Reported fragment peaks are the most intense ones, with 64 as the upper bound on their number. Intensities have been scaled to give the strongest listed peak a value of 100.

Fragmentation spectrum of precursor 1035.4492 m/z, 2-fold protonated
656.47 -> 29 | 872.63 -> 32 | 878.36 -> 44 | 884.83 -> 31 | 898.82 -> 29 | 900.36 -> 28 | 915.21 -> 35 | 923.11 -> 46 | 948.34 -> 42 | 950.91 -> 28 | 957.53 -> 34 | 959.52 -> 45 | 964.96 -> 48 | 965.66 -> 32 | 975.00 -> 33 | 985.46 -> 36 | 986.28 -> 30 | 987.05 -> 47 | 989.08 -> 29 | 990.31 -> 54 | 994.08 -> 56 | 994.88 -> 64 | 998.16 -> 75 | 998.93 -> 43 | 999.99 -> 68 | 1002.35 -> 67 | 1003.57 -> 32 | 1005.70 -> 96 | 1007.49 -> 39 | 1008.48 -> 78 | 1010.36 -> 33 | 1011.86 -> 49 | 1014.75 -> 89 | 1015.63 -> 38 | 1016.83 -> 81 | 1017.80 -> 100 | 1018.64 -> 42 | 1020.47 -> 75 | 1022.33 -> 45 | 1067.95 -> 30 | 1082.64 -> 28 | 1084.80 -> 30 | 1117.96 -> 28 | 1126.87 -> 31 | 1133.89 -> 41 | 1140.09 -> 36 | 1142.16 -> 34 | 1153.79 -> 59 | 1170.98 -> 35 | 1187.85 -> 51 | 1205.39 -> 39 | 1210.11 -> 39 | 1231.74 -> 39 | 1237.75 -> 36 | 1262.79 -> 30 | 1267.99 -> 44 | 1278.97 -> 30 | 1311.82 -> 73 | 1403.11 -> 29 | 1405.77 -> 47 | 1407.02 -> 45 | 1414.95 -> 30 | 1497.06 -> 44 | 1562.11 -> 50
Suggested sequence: M[+15.9949]DFVFFNGNVYENNDTK
Match confidence: fairly confident, 90%
Calculated mass: 2068.8837 Da; Precursor mass error: +0.1 ppm; Matched intensity: 10%; Bond coverage: 5 of 16; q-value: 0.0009; Protein: starch synthase (SS3, D8SEU0); Residues: 75-91; Organism: Selaginella moellendorffii; Observed mass: 2068.884 Da
Identified fragments:
656.47 → b5
900.36 → b7-NH3
1153.79 → y10
1187.85 → b10
1267.99 → y11
1414.95 → y12
1562.11 → y13

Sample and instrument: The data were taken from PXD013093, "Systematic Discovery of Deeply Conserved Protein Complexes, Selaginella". This one is from Selaginella moellendorffii. Experimental condition: run type: fraction series; material: green tissue; extract: native protein extract, size exclusion chromatography; fraction: SEC fraction 12. The proteins were cleaved with trypsin. The measurements were made on Orbitrap Fusion Lumos. Fragment masses are of low resolution, good to about 0.5 m/z.